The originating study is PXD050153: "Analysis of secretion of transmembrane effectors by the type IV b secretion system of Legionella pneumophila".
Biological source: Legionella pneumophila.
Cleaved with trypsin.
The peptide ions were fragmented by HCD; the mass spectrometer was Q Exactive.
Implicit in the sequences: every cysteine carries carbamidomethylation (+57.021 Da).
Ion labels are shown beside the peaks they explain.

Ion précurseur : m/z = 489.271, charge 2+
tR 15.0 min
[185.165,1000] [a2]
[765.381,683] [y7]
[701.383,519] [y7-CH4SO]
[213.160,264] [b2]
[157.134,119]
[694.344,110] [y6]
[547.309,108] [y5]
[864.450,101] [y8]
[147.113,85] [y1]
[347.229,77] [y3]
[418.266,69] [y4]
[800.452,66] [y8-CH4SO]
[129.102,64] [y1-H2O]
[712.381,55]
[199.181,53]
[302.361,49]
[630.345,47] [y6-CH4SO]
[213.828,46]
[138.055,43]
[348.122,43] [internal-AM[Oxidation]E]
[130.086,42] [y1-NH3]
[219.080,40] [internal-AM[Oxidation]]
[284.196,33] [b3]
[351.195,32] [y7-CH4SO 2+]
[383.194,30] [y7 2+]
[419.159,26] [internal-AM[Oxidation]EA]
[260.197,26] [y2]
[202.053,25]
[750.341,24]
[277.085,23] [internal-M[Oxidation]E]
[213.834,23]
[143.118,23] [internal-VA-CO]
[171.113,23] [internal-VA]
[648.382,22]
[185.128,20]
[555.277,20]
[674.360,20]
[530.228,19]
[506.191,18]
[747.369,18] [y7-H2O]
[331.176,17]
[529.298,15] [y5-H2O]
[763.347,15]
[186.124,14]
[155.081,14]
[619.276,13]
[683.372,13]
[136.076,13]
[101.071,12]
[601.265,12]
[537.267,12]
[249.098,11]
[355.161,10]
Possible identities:
* LVAM[Oxidation]EASLK, probability 0.99
PTMs: oxidation on M4; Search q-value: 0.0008